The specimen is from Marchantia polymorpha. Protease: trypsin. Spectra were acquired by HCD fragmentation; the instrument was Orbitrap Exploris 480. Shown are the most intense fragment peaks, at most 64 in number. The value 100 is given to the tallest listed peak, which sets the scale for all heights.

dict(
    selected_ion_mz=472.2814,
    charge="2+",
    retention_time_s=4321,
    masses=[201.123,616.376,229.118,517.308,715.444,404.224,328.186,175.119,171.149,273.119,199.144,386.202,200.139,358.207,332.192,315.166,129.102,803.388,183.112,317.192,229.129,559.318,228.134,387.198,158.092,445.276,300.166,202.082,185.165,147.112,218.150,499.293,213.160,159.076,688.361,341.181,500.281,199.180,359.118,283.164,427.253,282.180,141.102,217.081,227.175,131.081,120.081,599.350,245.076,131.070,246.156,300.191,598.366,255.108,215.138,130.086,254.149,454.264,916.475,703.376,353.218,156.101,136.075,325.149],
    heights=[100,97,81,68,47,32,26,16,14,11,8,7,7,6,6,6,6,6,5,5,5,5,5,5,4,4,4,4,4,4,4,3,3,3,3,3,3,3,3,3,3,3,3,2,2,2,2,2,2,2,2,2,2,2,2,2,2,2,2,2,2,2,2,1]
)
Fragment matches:
175.12 → y1 +R
246.16 → y2 +A
317.19 → y3 +A
404.22 → y4 +S
517.31 → y5 +L
616.38 → y6 +V
715.44 → y7 +V
229.12 → b2 +DL
328.19 → b3 +V
427.25 → b4 +V
158.09 → y1-NH3
229.13 → y2-NH3
300.17 → y3-NH3
387.20 → y4-NH3
499.29 → y5-H2O
500.28 → y5-NH3
598.37 → y6-H2O
599.35 → y6-NH3
201.12 → a2
300.19 → a3
131.08 → internal SA-CO
159.08 → internal SA
171.15 → internal VV-CO
185.17 → internal LV-CO
199.14 → internal VV
213.16 → internal LV
Sequence: DLVVLSAAR
ID confidence: 0.99
Not ruled out: none
Monoisotopic mass: 942.5498 Da | Precursor mass error: -1.7 ppm | Explained intensity: 80% | Protein: Plasma membrane ATPase (AXG93_3856s1110, A0A176VXJ0) | Residues: 363-371 | Species: Marchantia polymorpha | Residues whose order the peaks leave open: D1-L2